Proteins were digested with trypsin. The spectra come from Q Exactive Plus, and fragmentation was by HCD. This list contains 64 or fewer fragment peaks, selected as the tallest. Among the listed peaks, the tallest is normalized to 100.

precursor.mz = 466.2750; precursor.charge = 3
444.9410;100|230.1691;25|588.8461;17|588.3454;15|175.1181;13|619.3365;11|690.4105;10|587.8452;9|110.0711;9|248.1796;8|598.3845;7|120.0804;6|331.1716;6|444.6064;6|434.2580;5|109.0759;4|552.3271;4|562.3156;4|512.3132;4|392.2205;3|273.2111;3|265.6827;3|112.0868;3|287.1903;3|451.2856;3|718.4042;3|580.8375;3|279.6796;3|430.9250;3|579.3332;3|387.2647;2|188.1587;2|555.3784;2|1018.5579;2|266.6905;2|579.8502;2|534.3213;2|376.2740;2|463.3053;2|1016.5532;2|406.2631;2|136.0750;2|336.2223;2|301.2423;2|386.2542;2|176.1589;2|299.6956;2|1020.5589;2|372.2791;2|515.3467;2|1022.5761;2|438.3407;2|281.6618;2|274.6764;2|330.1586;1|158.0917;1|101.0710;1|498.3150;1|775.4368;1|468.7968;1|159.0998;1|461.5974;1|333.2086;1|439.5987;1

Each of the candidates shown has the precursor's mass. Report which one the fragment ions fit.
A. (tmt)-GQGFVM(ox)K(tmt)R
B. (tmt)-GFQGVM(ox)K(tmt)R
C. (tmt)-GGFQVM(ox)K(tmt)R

Pick B, (tmt)-GFQGVM(ox)K(tmt)R. b and y ions with a match: 5 for A, 7 for B and 5 for C.

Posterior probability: 99%
Matched peaks: precursor-CH4SO+++ at 444.9410; whole tag at 230.1691; y1+ at 175.1181; b4+ at 619.3365; a5+ at 690.4105; immonium F at 120.0804; b2+ at 434.2580; b3+ at 562.3156; immonium R-NH3 at 112.0868; b1+ at 287.1903; b5+ at 718.4042; y2++ at 266.6905; a3+ at 534.3213; a2+ at 406.2631; y2-NH3+ at 515.3467; y1-NH3+ at 158.0917; immonium Q at 101.0710